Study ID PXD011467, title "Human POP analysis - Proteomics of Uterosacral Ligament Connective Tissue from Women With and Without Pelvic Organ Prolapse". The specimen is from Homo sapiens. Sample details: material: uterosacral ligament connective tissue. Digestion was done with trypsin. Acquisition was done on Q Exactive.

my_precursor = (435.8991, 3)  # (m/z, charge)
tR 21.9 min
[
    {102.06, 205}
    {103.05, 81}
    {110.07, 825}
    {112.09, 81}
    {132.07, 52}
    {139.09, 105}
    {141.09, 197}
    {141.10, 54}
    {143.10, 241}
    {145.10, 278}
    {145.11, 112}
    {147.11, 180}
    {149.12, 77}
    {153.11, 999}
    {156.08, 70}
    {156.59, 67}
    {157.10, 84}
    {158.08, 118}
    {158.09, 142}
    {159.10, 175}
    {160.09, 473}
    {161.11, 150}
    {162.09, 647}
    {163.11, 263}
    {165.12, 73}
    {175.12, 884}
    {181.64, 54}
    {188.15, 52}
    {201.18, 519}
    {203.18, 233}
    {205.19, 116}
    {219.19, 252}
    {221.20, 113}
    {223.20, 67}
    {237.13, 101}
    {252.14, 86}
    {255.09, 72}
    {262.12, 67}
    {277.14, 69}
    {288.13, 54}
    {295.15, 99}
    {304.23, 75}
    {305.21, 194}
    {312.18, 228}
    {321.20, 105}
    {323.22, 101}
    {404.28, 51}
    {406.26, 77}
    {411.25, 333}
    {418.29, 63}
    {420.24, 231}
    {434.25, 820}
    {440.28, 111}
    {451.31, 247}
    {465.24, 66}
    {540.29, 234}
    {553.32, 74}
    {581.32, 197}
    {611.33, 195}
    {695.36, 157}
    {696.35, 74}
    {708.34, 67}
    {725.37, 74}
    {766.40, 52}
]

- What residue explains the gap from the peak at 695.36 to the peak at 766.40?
  The distance between the peaks is 71.04, which fits the residue mass of alanine (A), 71.04.

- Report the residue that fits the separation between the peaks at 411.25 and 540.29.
  The separation is 129.04, consistent with glutamate (E) at residue mass 129.04.

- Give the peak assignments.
  y1 175.12, y2 312.18, y2^2 156.59, y3 411.25, y4 540.29, y5 611.33, y6 725.37, b1 434.25, b2 581.32, b3 695.36, b4 766.40, y1-17 158.09, y2-17 295.15, y6-17 708.34, a1 406.26, a2 553.32, immonium E 102.06, immonium H 110.07, immonium R-17 112.09

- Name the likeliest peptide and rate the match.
  (itraq8)-EFNAEVHR, probability 99%

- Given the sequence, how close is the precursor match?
  The error is -1.9 ppm, given a calculated m/z of 435.8999.

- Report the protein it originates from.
  Large ribosomal subunit protein uL18 (RPL5, P46777), residues 189 to 196.